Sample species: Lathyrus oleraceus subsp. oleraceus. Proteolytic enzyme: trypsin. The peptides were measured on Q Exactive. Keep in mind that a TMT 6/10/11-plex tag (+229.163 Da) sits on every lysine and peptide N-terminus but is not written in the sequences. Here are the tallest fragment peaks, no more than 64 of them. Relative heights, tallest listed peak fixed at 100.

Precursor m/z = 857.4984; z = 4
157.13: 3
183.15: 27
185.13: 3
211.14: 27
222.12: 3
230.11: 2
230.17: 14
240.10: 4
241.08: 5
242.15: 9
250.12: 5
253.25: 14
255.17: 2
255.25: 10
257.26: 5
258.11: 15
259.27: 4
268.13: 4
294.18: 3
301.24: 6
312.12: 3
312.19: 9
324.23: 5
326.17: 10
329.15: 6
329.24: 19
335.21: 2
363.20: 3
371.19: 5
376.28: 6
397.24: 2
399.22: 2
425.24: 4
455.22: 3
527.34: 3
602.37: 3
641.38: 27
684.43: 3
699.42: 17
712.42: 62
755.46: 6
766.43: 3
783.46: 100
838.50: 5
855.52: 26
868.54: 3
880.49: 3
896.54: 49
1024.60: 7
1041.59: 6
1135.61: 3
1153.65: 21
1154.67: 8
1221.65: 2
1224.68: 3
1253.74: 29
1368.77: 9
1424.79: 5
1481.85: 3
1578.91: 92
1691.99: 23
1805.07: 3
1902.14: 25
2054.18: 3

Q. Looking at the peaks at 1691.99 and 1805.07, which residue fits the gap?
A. Gap 113.08: leucine or isoleucine (L/I), residue mass 113.08.

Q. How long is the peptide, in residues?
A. It contains 28 residues.

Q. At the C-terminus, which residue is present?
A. K (lysine).

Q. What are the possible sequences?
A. VPTNAALQEALSTPILPLDVLADRPPEK (very strong)

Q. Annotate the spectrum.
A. 376.28 (y1), 602.37 (y3), 699.42 (y4), 855.52 (y5), 1041.59 (y7), 1154.67 (y8), 1253.74 (y9), 1368.77 (y10), 1481.85 (y11), 1578.91 (y12), 1691.99 (y13), 1805.07 (y14), 1902.14 (y15), 329.24 (b1), 527.34 (b3), 641.38 (b4), 712.42 (b5), 783.46 (b6), 896.54 (b7), 1024.60 (b8), 1153.65 (b9), 1224.68 (b10), 1424.79 (b12), 838.50 (y5-NH3), 766.43 (b6-NH3), 301.24 (a1), 684.43 (a5), 755.46 (a6), 868.54 (a7), 157.13 (AL-CO internal), 183.15 (PI-CO internal), 185.13 (AL internal), 211.14 (PI internal), 230.11 (QE-CO internal), 240.10 (QE-H2O internal), 242.15 (LQ internal), 258.11 (QE internal), 294.18 (TPI-H2O internal), 312.19 (TPI internal), 324.23 (PIL internal), 326.17 (PLD internal), 329.15 (QEA internal), 371.19 (LQE internal), 399.22 (LSTP internal), 425.24 (PLDV internal), 455.22 (PTNAA internal), 230.17 (intact tag)

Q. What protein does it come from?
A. Translocon-associated protein subunit beta (KIW84_033159, A0A9D4XV76, Pisum sativum), residues 138 to 165.

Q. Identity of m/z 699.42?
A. Ion: y4. m/z: 699.42. Corresponds to the last 4 residues (PPEK), charge 1+.

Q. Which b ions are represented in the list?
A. b1, b3, b4, b5, b6, b7, b8, b9, b10 and b12.